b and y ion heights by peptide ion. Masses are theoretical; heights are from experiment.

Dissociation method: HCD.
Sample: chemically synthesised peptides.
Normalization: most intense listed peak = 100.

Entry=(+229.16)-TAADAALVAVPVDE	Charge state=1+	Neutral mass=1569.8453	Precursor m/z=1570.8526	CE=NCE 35
(331.218 10) "b1"
(402.255 14) "b2"
(459.209 4) "y4"
(473.292 11) "b3"
(588.319 68) "b4"
(659.356 48) "b5"
(730.393 100) "b6"
(843.477 84) "b7"
(942.546 50) "b8"
(1013.583 37) "b9"
(1112.651 3) "b10"

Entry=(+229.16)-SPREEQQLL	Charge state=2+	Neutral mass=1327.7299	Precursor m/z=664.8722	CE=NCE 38
(132.102 6) "y1"
(245.186 10) "y2"
(317.202 19) "b1"
(350.203 6) "b4(2+)"
(414.724 30) "b5(2+)"
(478.754 25) "b6(2+)"
(542.783 100) "b7(2+)"
(570.356 2) "b3"
(599.325 39) "b8(2+)"
(699.399 1) "b4"
(828.441 7) "b5"
(956.500 8) "b6"
(1012.542 16) "y8"
(1084.558 9) "b7"
(1197.642 1) "b8"

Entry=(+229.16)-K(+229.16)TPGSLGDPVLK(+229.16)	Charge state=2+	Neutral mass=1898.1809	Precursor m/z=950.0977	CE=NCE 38
(376.276 36) "y1"
(489.360 27) "y2"
(521.837 1) "b6(2+)"
(587.428 40) "b1"
(588.428 8) "y3"
(607.861 22) "b8(2+)"
(656.387 4) "b9(2+)"
(656.887 2) "y11(2+)"
(685.481 100) "y4"
(688.476 24) "b2"
(705.922 4) "b10(2+)"
(762.464 1) "b11(2+)"
(800.508 2) "y5"
(842.550 3) "b4"
(857.529 5) "y6"
(929.582 5) "b5"
(970.613 2) "y7"
(1042.666 4) "b6"
(1099.688 3) "b7"
(1114.667 1) "y9"
(1211.720 10) "y10"
(1214.714 46) "b8"
(1312.767 3) "y11"
(1410.836 3) "b10"
(1523.920 2) "b11"

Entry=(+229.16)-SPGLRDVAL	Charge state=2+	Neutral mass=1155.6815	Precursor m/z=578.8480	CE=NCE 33
(132.102 10) "y1"
(203.139 23) "y2"
(302.207 1) "y3"
(317.202 100) "b1"
(370.734 27) "b5(2+)"
(420.751 2) "y8(2+)"
(428.248 100) "b6(2+)"
(471.276 11) "b3"
(477.782 25) "b7(2+)"
(513.301 54) "b8(2+)"
(573.336 4) "y5"
(584.361 26) "b4"
(686.420 1) "y6"
(743.441 3) "y7"
(840.494 64) "y8"
(1025.594 2) "b8"

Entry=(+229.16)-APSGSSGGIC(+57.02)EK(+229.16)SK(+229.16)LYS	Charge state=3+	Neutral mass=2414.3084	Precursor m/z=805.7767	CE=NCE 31
(301.207 100) "b1"
(592.376 25) "y6(2+)"
(736.913 12) "y8(2+)"
(795.422 12) "b12(2+)"
(1058.061 100) "y16(2+)"

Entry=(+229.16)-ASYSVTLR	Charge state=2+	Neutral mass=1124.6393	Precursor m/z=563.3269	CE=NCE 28
(175.119 100) "y1"
(288.203 3) "y2"
(301.207 24) "b1"
(388.239 9) "b2"
(389.251 6) "y3"
(551.303 6) "b3"
(638.335 11) "b4"
(737.403 13) "b5"
(738.414 26) "y6"
(951.535 6) "b7"

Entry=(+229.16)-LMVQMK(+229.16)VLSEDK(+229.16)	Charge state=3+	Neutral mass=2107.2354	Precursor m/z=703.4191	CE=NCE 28
(343.254 20) "b1"
(376.276 53) "y1"
(474.295 9) "b2"
(491.303 9) "y2"
(573.363 7) "b3"
(595.364 22) "b6(2+)"
(620.345 7) "y3"
(638.897 11) "y7(2+)"
(644.898 50) "b7(2+)"
(701.440 77) "b8(2+)"
(704.418 100) "y8(2+)"
(707.377 30) "y4"
(744.956 13) "b9(2+)"
(768.447 14) "y9(2+)"
(809.477 15) "b10(2+)"
(817.981 13) "y10(2+)"
(820.461 13) "y5"
(866.991 56) "b11(2+)"
(883.501 23) "y11(2+)"

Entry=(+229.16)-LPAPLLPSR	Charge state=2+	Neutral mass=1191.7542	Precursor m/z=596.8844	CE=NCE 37
(175.119 6) "y1"
(341.716 2) "y6(2+)"
(343.254 35) "b1"
(359.204 6) "y3"
(440.307 2) "b2"
(472.288 3) "y4"
(511.344 10) "b3"
(682.425 10) "y6"
(721.481 13) "b5"
(753.462 4) "y7"
(834.565 10) "b6"
(850.515 100) "y8"

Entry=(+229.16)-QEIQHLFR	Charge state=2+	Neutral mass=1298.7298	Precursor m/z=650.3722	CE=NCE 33
(175.119 65) "y1"
(322.187 8) "y2"
(358.229 40) "b1"
(433.240 98) "b5(2+)"
(487.271 40) "b2"
(489.782 60) "b6(2+)"
(563.316 17) "b7(2+)"
(572.330 22) "y4"
(600.355 21) "b3"
(700.389 24) "y5"
(728.414 100) "b4"
(813.473 36) "y6"
(865.473 39) "b5"
(942.516 42) "y7"
(978.557 23) "b6"
(1125.625 36) "b7"

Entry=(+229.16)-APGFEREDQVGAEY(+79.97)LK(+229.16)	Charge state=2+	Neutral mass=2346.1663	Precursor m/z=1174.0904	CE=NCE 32
(301.207 75) "b1"
(376.276 99) "y1"
(489.360 18) "y2"
(602.350 6) "b4"
(731.393 16) "b5"
(732.389 29) "y3"
(808.399 4) "b13(2+)"
(808.898 16) "y11(2+)"
(861.432 7) "y4"
(887.494 8) "b6"
(929.914 8) "b14(2+)"
(932.469 9) "y5"
(946.953 7) "y13(2+)"
(986.456 5) "b15(2+)"
(989.491 41) "y6"
(1016.536 9) "b7"
(1023.990 51) "y15(2+)"
(1088.559 15) "y7"
(1131.563 100) "b8"
(1216.618 12) "y8"
(1259.622 9) "b9"
(1358.690 15) "b10"
(1415.712 4) "b11"
(1486.749 4) "b12"
(1615.791 9) "b13"
(1616.788 14) "y11"
(1971.905 4) "b15"

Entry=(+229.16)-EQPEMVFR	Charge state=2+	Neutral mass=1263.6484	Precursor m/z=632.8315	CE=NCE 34
(175.119 100) "y1"
(322.187 15) "y2"
(359.213 79) "b1"
(421.256 9) "y3"
(487.271 92) "b2"
(552.296 33) "y4"
(713.367 61) "b4"
(778.392 69) "y6"
(844.407 84) "b5"
(906.450 37) "y7"
(943.476 51) "b6"
(1090.544 43) "b7"

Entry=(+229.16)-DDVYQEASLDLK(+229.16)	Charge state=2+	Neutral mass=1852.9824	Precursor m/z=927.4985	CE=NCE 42
(345.197 19) "b1"
(376.276 23) "y1"
(460.224 100) "b2"
(489.360 38) "y2"
(559.292 28) "b3"
(604.387 7) "y3"
(717.471 3) "y4"
(722.356 16) "b4"
(804.503 5) "y5"
(850.414 12) "b5"
(875.540 4) "y6"
(979.457 9) "b6"
(1004.583 2) "y7"
(1050.494 4) "b7"
(1137.526 2) "b8"
(1295.704 1) "y9"
(1365.637 2) "b10"

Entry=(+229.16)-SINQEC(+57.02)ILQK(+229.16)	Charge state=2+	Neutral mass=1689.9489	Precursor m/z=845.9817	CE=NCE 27
(317.202 53) "b1"
(376.276 100) "y1"
(430.286 54) "b2"
(504.334 67) "y2"
(544.329 37) "b3"
(617.418 62) "y3"
(672.388 32) "b4"
(730.502 18) "y4"
(801.430 47) "b5"
(890.533 48) "y5"
(961.461 26) "b6"
(1019.576 22) "y6"
(1074.545 32) "b7"
(1147.634 10) "y7"
(1187.629 23) "b8"
(1261.677 19) "y8"
(1315.688 24) "b9"
(1374.761 10) "y9"